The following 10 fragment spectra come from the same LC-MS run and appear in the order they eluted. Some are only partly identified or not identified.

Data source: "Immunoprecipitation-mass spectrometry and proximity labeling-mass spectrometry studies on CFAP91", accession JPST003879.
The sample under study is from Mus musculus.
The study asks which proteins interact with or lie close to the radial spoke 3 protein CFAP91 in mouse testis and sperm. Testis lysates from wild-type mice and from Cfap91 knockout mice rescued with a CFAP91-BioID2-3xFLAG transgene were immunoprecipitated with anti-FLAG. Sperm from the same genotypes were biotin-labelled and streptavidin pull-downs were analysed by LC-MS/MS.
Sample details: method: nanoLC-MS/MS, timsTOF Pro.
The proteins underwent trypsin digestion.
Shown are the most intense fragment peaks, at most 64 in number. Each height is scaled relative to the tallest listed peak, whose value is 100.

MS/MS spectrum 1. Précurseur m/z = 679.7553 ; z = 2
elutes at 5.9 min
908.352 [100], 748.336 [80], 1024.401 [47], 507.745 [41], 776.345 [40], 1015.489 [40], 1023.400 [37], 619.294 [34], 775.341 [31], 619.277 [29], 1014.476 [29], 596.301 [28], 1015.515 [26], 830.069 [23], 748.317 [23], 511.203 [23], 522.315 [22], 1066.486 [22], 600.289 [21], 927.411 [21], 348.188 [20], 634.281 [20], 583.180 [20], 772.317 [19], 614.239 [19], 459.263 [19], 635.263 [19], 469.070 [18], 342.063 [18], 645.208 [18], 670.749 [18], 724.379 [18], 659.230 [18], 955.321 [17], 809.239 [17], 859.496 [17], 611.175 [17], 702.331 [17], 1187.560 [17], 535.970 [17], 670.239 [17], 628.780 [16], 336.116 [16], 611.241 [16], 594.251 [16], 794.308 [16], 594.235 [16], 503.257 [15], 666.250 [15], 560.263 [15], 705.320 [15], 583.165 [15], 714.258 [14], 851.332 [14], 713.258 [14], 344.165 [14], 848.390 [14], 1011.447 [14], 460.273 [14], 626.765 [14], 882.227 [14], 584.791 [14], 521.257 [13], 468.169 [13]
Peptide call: N[Deamidated]GYDC[Carbamidomethyl]EC[Carbamidomethyl]LGGGR, 0.65
Peak identities: 336.12 b3; 459.26 y5; 583.18 a5; 611.18 b5; 619.29 y6; 670.75 precursor-H2O^2+; 748.34 y7; 882.23 b7-H2O; 908.35 y8; 1023.40 y9; 1024.40 y9 isotope

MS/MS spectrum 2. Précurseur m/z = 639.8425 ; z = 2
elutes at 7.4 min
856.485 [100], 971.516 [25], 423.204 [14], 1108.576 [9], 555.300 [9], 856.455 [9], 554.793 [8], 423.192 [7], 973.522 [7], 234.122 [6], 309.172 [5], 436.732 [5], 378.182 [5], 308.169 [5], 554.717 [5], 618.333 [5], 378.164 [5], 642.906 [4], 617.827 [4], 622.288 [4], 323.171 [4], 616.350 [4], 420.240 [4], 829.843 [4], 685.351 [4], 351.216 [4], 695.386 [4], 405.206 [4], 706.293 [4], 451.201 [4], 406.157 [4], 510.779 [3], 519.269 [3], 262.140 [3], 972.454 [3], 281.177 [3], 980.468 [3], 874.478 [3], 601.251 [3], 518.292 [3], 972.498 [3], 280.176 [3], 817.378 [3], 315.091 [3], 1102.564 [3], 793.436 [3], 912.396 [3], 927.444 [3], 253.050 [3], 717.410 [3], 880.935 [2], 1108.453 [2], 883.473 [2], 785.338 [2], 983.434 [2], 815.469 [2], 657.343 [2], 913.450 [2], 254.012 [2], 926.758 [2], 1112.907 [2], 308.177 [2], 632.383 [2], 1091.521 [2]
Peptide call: [Carbamidomethyl]-IHDPQLLTER, 0.85
Peak identities: 280.18 a2; 308.17 b2; 405.21 y3; 420.24 y7-NH3^2+; 423.20 b3; 518.29 y4; 554.79 y9^2+; 555.30 y9^2+ isotope; 856.46 b7-H2O; 856.49 y7; 874.48 b7; 971.52 y8; 1108.58 y9

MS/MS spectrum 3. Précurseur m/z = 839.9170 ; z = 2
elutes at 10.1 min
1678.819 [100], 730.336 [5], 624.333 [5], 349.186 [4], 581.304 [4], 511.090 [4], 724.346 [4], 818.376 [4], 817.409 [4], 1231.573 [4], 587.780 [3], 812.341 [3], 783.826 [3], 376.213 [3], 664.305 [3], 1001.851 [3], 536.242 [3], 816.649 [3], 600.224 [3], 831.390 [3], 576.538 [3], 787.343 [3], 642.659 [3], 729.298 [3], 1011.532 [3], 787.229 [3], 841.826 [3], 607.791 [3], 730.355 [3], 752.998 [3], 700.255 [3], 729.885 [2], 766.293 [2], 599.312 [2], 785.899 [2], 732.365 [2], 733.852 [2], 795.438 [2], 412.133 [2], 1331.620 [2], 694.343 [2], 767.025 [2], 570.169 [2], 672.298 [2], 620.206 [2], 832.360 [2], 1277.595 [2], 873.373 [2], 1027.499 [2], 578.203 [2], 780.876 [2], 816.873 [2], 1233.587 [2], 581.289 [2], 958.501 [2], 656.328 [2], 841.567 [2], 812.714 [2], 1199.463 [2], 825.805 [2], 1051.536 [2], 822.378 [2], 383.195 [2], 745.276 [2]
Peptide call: [Carbamidomethyl]-YKVC[Carbamidomethyl]NYGLTFTQK, 0.35
Peak identities: 349.19 b2; 624.33 y5; 1231.57 y10; 1678.82 precursor

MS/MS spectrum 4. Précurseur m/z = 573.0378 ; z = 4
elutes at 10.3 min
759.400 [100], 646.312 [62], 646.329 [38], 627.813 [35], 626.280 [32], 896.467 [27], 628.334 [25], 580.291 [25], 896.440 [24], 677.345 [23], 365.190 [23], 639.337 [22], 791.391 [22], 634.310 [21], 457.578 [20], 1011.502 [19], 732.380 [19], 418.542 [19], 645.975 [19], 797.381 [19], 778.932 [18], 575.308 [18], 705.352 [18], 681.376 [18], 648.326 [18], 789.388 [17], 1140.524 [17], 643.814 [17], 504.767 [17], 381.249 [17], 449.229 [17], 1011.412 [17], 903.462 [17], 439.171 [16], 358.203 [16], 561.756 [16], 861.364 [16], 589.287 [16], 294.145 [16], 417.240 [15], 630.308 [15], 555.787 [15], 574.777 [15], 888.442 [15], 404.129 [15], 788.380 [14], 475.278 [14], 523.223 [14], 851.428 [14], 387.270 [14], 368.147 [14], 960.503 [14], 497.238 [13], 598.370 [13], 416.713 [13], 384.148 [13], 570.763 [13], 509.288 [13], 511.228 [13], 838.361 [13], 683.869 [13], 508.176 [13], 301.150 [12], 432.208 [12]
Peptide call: NLHEDKLSVIEN[Deamidated]HLGDLEGR, 0.80
Peak identities: 365.19 b3; 416.71 b7-H2O^2+; 418.54 y11^3+; 497.24 y9-H2O^2+; 561.76 y10-H2O^2+; 570.76 y10^2+; 575.31 b10^2+; 589.29 y5; 646.31 y6; 759.40 y7; 896.47 y8; 1011.50 y9; 1140.52 y10

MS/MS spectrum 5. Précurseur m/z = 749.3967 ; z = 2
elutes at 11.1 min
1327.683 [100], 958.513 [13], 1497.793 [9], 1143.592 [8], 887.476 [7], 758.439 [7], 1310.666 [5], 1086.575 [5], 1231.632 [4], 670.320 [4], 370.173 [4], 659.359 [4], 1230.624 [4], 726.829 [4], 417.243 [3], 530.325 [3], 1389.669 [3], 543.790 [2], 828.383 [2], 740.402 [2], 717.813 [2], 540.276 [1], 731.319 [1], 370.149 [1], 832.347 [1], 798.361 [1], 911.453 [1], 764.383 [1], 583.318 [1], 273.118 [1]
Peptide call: GLP[Oxidation]AGQAEVEIIER, 0.50
Peak identities: 417.24 y3; 530.33 y4; 540.28 b6; 543.79 y9^2+; 659.36 y5; 740.40 precursor-H2O^2+; 758.44 y6; 887.48 y7; 958.51 y8; 1086.58 y9; 1143.59 y10; 1310.67 y12-NH3; 1327.68 y12

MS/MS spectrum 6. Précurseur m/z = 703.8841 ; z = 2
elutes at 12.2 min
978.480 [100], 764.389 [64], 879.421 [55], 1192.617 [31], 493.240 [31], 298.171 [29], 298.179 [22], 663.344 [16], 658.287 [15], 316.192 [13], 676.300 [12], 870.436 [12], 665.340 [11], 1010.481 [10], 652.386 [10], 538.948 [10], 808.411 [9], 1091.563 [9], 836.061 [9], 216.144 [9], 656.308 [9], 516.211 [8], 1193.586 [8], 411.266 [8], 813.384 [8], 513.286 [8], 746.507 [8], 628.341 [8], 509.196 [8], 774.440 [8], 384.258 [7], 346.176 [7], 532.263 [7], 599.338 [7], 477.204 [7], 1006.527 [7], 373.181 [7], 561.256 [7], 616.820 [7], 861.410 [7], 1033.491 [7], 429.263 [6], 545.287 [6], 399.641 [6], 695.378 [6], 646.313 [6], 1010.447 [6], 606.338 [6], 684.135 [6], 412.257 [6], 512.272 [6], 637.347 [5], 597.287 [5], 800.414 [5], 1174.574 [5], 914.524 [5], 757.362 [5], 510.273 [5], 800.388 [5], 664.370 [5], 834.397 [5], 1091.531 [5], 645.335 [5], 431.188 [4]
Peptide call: TLTIVDTGIGM[Carbamidomethyl]TK, 0.35; alternatively TLTLVDTGIGM[Carbamidomethyl]TK, 0.35
Peak identities, assuming the first: 298.18 b3-H2O; 316.19 b3; 411.27 b4-H2O; 429.26 b4; 493.24 y4; 606.34 y5; 645.34 y6-H2O; 646.31 y6-NH3; 663.34 y6; 695.38 precursor-NH3^2+; 764.39 y7; 861.41 y8-H2O; 879.42 y8; 914.52 b9; 978.48 y9; 1091.56 y10; 1192.62 y11

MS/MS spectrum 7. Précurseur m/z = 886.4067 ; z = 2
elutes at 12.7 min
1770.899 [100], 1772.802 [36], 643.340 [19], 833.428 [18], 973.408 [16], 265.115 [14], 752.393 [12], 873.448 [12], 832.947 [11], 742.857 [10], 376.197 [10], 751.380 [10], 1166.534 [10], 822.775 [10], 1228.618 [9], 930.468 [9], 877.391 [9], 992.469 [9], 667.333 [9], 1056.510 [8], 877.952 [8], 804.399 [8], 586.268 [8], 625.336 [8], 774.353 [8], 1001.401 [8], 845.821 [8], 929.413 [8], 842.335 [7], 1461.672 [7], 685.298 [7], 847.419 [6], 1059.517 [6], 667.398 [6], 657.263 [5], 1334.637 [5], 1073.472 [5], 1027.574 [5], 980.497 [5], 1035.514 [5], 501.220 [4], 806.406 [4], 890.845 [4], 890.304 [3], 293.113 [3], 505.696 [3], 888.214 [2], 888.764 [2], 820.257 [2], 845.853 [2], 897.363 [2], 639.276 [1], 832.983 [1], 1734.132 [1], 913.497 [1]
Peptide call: EYFSWEGTFQH[Carbamidomethyl]VGK, 0.35
Peak identities: 265.12 a2; 293.11 b2; 625.34 y5; 842.34 b6; 873.45 y7; 877.39 precursor-H2O^2+; 930.47 y8; 1059.52 y9; 1461.67 y12-H2O

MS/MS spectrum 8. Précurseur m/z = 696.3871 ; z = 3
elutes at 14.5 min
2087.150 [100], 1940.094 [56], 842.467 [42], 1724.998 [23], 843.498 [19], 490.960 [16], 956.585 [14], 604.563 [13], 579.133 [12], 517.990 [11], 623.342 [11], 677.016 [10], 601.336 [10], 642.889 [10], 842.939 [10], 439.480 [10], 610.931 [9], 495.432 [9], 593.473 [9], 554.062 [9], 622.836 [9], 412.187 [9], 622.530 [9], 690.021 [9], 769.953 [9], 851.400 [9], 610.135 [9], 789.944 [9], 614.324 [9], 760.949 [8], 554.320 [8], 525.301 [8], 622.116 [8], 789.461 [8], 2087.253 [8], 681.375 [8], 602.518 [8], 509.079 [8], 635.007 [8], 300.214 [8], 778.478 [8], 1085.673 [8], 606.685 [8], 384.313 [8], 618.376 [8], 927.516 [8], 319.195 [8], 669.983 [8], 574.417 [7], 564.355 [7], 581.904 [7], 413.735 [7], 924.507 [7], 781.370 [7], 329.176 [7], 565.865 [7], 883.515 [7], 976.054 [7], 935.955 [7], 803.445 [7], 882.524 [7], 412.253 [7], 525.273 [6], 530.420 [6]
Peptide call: FSQSVFH[Carbamidomethyl]LKLPQVLSATK, 0.25; alternatively [Carbamidomethyl]-FSQSVFHLKLPQVLSATK, 0.05
Peak identities, assuming the first: 319.20 y3; 413.74 y8-NH3^2+; 525.30 internal PQVLS; 614.32 b10-NH3^2+; 618.38 y6; 622.84 b10^2+; 623.34 b10^2+ isotope; 760.95 y13-H2O^2+; 769.95 y13^2+; 843.50 y8; 956.59 y9; 1725.00 y15; 1940.09 y17; 2087.15 precursor

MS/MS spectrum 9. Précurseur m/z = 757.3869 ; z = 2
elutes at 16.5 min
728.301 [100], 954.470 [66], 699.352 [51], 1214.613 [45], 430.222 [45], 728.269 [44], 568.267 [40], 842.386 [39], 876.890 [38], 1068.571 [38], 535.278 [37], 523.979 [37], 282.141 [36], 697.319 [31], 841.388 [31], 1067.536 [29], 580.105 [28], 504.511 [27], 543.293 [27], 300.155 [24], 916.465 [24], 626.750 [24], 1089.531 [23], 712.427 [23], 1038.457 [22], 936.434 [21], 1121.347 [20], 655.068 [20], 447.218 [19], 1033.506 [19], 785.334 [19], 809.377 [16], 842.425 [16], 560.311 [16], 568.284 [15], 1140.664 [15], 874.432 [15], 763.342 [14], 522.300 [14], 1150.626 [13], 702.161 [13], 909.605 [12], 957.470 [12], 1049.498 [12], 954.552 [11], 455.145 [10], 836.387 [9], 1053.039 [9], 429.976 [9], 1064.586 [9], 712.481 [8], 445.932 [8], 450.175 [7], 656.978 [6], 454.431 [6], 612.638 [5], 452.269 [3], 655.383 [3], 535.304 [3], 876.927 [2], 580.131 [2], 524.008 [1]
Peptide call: [Carbamidomethyl]-ELFLLIC[Carbamidomethyl]NSGYK, 0.70
Peak identities: 282.14 b2-H2O; 300.16 b2; 447.22 b3; 560.31 b4; 568.27 y5; 655.38 b5-H2O; 728.30 y6; 841.39 y7; 954.47 y8; 1067.54 y9; 1214.61 y10

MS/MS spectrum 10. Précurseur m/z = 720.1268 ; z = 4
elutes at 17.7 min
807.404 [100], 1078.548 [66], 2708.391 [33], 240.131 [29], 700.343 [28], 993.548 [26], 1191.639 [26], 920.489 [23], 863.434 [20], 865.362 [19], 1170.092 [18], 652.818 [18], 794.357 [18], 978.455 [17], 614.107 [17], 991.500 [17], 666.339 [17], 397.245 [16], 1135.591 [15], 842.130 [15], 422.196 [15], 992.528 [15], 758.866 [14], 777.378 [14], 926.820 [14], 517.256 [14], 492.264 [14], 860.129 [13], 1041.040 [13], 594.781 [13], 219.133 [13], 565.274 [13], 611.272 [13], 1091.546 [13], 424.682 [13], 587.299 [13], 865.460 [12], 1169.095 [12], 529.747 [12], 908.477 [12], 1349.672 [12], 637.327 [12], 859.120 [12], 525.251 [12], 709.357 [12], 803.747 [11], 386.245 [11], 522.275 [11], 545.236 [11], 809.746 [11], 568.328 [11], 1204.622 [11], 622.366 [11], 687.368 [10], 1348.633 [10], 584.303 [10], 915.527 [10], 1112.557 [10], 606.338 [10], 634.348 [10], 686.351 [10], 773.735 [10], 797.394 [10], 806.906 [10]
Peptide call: no peptide assigned